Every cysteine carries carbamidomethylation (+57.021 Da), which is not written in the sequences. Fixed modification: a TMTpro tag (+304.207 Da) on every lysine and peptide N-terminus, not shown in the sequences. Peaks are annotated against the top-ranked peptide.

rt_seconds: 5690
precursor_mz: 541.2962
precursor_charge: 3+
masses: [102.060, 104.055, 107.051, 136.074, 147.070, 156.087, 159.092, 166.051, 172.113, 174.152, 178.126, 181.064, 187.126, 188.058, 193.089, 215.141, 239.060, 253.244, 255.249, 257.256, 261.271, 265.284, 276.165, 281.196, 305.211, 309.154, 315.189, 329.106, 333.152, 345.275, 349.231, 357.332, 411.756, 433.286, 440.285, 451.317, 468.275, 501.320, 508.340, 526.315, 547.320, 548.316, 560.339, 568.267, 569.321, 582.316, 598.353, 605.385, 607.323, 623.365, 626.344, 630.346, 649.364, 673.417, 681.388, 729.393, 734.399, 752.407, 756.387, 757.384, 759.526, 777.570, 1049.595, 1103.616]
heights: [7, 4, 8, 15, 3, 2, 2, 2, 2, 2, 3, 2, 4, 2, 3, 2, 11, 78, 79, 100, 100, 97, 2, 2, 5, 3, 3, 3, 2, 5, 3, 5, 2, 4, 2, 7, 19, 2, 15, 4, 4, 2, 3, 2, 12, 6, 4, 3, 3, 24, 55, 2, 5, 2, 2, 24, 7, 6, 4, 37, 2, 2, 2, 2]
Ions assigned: y_1 451.317, y_2 508.340, y_3 623.365, y_4 752.407, b_1 468.275, b_2 569.321, b_3 626.344, b_4 757.384, y_4-18 734.399, a_1 440.285, a_3 598.353, a_4 729.393, imm(Y) 136.074, intact tag 305.211
Putative peptide: YTGMLEDGK (0.99)
Modifications: only the fixed ones; Elemental formula: C59[13C]14H118N12[15N]4O22S; Matched intensity: 28%; Termini: one end was not made by the enzyme; Order taken from the database: none

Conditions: The sample was sourced from Cricetulus griseus. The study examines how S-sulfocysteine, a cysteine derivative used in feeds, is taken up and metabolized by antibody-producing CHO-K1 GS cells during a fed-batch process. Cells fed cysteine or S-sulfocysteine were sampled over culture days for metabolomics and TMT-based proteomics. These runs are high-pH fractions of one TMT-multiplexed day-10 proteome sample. enzyme=trypsin. Mass spectrometer used: timsTOF Pro.